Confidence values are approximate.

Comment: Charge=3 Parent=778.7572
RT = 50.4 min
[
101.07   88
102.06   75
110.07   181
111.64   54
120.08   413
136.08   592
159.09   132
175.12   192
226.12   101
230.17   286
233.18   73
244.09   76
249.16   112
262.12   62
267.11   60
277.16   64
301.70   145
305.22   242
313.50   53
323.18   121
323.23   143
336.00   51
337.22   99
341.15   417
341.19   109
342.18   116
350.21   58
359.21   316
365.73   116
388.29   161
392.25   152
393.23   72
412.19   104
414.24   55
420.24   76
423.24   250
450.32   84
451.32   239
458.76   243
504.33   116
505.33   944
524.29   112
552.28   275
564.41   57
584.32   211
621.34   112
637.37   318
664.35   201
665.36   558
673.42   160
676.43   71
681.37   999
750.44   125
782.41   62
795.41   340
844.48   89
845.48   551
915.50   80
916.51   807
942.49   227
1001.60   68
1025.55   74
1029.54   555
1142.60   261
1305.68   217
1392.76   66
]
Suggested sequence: (+304.21)-SLPAGDALYLSFNPPQPSR
Est. probability: 0.99
Mods: a TMTpro tag on the N-terminus; Calculated monoisotopic mass: 2333.2340 Da; Precursor mass error: +6.7 ppm; Matched intensity: 60%; Bonds covered: 13 of 18; Protein: Rho guanine nucleotide exchange factor 2 (Arhgef2, Q60875); Position in protein: 885-903; Residues whose order the peaks leave open: P3-A4, G5-D6, L10-S11, P15-Q16, P17-S18
What each peak is: 101.07 is immonium Q; 120.08 is immonium F; 136.08 is immonium Y; 175.12 is y1; 226.12 is internal PQ; 244.09 is internal AGD; 249.16 is internal LY-CO; 262.12 is internal FN; 277.16 is internal LY; 305.22 is tag ion; 323.18 is internal PPQ; 341.15 is internal PAGD; 341.19 is y6 2+; 342.18 is y3-NH3; 359.21 is y3; 392.25 is b1; 412.19 is internal PAGDA; 505.33 is b2; 584.32 is y5; 664.35 is y6-NH3; 673.42 is b4; 681.37 is y6; 795.41 is y7; 845.48 is b6; 916.51 is b7; 942.49 is y8; 1142.60 is y10; 1305.68 is y11

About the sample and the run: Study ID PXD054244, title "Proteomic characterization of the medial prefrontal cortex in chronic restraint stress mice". Species of origin: Mus musculus. Conditions of this sample: material: medial prefrontal cortex. Proteins were subjected to digestion with trypsin. The measurements were made on Orbitrap Fusion Lumos.